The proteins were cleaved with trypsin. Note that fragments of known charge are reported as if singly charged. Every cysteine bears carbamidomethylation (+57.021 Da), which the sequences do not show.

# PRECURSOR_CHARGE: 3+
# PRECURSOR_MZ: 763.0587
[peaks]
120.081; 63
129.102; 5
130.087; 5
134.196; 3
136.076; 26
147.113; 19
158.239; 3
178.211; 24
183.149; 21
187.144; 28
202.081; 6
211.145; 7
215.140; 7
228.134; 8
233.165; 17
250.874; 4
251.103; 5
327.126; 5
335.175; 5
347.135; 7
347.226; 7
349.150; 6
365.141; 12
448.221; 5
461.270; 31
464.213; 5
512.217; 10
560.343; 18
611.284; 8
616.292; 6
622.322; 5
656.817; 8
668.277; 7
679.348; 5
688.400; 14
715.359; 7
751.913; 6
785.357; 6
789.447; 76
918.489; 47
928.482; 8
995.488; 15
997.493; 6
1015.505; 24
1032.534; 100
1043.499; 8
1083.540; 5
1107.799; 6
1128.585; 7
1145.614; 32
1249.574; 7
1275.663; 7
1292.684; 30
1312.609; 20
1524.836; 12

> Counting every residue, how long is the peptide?
20 residues long.

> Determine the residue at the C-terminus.
K = lysine.

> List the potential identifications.
YSNFVSSPIFLNETQVNSIK
Probability: 0.99

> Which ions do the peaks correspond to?
147.11 [y(1)+], 347.23 [y(3)+], 461.27 [y(4)+], 560.34 [y(5)+], 688.40 [y(6)+], 789.45 [y(7)+], 918.49 [y(8)+], 1032.53 [y(9)+], 1145.61 [y(10)+], 1292.68 [y(11)+], 751.91 [y(13)++], 251.10 [b(2)+], 365.14 [b(3)+], 512.22 [b(4)+], 611.28 [b(5)+], 785.36 [b(7)+], 995.49 [b(9)+], 129.10 [y(1)-H2O+], 130.09 [y(1)-NH3+], 1015.51 [y(9)-NH3+], 1128.59 [y(10)-NH3+], 1275.66 [y(11)-NH3+], 347.14 [b(3)-H2O+], 183.15 [int(PI-CO)], 202.08 [int(SN)], 211.15 [int(PI)], 228.13 [int(LN)], 349.15 [int(SNF)], 448.22 [int(SNFV)], 120.08 [imm(F)], 136.08 [imm(Y)]

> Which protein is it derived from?
Heat shock protein 75 kDa, mitochondrial (LOC113508241, A0A7E5X1F1, Trichoplusia ni), residues 271 to 290.

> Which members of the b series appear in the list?
b2, b3, b4, b5, b7 and b9.

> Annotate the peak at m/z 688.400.
The m/z 688.400 peak is y(6)+, meaning the last 6 residues (QVNSIK), charge 1+.

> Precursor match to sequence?
Theory gives m/z 763.0583; the error is then +0.5 ppm.